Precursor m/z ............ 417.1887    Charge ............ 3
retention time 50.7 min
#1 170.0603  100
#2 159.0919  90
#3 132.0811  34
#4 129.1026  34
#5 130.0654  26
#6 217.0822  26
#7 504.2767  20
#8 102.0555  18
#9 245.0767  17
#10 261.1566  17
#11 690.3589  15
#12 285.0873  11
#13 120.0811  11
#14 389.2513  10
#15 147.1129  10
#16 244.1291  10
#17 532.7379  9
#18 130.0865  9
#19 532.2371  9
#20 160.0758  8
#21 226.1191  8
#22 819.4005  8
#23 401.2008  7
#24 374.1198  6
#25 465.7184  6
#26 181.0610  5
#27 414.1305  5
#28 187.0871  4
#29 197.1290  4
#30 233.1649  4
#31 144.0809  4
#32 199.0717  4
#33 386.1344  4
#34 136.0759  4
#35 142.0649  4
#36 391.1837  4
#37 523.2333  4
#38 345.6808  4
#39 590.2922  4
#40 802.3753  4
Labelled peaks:
mz,ion
102.0555,Imm-E
129.1026,y1-H2O
130.0865,y1-NH3
147.1129,y1
159.0919,Imm-W
244.1291,y2-NH3
261.1566,y2
345.6808,y5++
374.1198,internal-DEE
389.2513,y3
401.2008,y6-H2O++
465.7184,y7-H2O++
504.2767,y4
523.2333,y8-H2O++
532.2371,y8++
532.7379,y8++ M+1
690.3589,y5
802.3753,y6-NH3
819.4005,y6
Candidate peptides:
1) WDEEWDKNK, very strong, 99%
Modified residues: none; Formula: C56H76N14O19; Explained intensity: 50%

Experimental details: Sample origin: Homo sapiens. Recorded for this sample: strain: MCF7; material: cell line. Digestion protease: trypsin. Precursors were fragmented using HCD.